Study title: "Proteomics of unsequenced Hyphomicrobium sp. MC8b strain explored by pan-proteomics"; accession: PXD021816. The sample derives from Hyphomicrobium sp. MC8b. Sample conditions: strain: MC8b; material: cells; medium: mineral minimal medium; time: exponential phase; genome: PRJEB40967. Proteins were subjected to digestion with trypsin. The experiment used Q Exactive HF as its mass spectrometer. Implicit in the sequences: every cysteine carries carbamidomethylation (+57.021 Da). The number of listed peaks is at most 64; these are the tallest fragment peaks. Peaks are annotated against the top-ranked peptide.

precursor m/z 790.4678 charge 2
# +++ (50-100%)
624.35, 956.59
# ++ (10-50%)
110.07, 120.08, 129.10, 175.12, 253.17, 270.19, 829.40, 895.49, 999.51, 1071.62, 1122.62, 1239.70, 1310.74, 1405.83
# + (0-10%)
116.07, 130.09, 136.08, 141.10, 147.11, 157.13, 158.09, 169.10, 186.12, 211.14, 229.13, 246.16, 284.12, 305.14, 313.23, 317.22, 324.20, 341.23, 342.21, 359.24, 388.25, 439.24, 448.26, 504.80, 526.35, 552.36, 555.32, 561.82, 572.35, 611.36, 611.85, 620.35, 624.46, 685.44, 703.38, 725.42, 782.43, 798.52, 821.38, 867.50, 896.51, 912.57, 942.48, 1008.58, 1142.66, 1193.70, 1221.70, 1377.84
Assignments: none made
Interpretation: none found